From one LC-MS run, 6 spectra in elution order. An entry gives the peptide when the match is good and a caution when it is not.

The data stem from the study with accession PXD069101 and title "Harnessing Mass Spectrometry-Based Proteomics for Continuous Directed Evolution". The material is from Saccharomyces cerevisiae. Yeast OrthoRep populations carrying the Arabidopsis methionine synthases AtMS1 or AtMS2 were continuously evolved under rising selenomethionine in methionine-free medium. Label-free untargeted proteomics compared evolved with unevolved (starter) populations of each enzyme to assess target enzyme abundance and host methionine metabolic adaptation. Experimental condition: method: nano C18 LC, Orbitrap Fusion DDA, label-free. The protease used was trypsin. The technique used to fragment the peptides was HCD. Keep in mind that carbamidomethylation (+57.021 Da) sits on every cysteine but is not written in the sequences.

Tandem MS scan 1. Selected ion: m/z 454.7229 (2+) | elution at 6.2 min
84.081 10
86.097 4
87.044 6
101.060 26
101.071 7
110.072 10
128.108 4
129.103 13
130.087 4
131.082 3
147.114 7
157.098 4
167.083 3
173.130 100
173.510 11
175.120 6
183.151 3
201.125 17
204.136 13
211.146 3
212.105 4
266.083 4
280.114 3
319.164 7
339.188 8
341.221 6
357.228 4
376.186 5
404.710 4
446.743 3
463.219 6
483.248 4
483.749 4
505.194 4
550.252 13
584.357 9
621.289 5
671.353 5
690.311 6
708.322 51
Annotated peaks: 84.081 -> imm K-NH3, 129.103 -> y(1)-H2O, 130.087 -> y(1)-NH3, 147.114 -> y(1), 173.130 -> a(2), 201.125 -> b(2), 621.289 -> y(6), 690.311 -> y(7)-H2O, 708.322 -> y(7)
Sequence: TVSTDSGNK, probability 90%
Mods: none
Precursor mass error: +7.2 ppm
Matched intensity: 52%

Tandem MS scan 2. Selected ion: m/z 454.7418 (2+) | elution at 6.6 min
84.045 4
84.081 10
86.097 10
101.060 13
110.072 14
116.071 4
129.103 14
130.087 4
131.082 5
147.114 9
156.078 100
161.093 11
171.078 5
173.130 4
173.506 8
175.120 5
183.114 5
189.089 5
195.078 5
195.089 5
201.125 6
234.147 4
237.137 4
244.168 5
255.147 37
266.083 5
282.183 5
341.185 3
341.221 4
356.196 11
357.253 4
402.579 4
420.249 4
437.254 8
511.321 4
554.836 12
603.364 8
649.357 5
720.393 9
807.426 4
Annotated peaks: 84.045 -> imm Q-NH3, 84.081 -> imm K-NH3, 129.103 -> y(1)-H2O, 130.087 -> y(1)-NH3, 147.114 -> y(1), 161.093 -> a(2), 171.078 -> b(2)-H2O, 189.089 -> b(2), 234.147 -> y(2), 420.249 -> y(4), 649.357 -> y(6), 720.393 -> y(7), 807.426 -> y(8)
Sequence: TSATQSVSK, probability 99%
Mods: none
Precursor mass error: +8.8 ppm
Matched intensity: 23%

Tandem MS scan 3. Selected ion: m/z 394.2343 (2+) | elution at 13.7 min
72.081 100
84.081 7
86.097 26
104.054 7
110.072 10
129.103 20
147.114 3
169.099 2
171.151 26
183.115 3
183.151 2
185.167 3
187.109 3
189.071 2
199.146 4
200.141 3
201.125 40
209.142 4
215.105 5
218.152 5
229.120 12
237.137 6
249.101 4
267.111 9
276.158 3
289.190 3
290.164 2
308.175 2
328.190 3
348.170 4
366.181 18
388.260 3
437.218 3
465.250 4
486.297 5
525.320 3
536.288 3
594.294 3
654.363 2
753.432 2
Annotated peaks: 72.081 -> imm V, 84.081 -> imm K-NH3, 86.097 -> imm L/I, 129.103 -> y(1)-H2O, 147.114 -> y(1), 187.109 -> DV-CO internal, 201.125 -> a(2), 215.105 -> DV internal, 229.120 -> b(2), 328.190 -> b(3)
Sequence: LDVEALK, probability 65%

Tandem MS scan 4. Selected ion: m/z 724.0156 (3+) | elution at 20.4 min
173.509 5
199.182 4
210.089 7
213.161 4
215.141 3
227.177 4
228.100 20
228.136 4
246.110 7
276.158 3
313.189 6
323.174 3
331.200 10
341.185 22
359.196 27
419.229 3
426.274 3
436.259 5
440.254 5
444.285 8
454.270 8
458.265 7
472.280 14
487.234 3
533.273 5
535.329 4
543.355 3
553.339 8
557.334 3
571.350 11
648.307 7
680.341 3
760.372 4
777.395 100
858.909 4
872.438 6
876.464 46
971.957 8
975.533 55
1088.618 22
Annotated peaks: 228.136 -> b(2), 276.158 -> y(2), 858.909 -> y(14)++, 971.957 -> y(16)++
Sequence: LNPEGLTQEEVDKYYDEK, probability 60%

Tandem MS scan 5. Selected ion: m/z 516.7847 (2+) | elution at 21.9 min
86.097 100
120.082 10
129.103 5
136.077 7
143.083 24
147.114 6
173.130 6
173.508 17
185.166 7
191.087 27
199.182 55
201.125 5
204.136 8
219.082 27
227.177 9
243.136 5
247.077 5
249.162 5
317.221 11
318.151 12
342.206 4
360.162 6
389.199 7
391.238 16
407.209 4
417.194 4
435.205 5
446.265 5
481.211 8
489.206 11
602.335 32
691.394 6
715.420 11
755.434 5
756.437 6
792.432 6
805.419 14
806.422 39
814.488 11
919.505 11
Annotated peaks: 86.097 -> imm L/I, 120.082 -> imm F, 129.103 -> y(1)-H2O, 147.114 -> y(1), 191.087 -> a(2), 219.082 -> b(2), 318.151 -> b(3), 391.238 -> y(3), 602.335 -> y(5), 715.420 -> y(6), 814.488 -> y(7)
Sequence: SMVIPNPFK, probability 99%
Mods: none
Precursor mass error: +7.2 ppm
Matched intensity: 46%

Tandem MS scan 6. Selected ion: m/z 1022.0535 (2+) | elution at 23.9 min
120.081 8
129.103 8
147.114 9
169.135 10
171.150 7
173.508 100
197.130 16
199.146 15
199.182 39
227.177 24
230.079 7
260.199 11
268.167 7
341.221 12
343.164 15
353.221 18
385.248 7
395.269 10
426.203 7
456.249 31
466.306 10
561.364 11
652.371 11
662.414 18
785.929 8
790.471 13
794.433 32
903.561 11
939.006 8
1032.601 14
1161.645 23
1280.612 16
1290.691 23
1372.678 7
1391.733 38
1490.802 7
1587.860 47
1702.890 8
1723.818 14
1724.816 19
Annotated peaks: 129.103 -> y(1)-H2O, 147.114 -> y(1), 169.135 -> PV-CO internal, 197.130 -> PV internal, 199.182 -> a(2), 227.177 -> b(2), 230.079 -> ND internal, 260.199 -> y(2), 341.221 -> b(3), 343.164 -> LND internal, 426.203 -> NDPV internal, 456.249 -> b(4), 561.364 -> y(5), 652.371 -> b(6), 662.414 -> y(6), 790.471 -> y(7), 794.433 -> y(14)++, 903.561 -> y(8), 1032.601 -> y(9), 1161.645 -> y(10), 1290.691 -> y(11), 1391.733 -> y(12), 1490.802 -> y(13), 1587.860 -> y(14), 1702.890 -> y(15)
Sequence: LLNDPVTEEELQTSTILK, probability 99%
Mods: none
Precursor mass error: +6.9 ppm
Matched intensity: 63%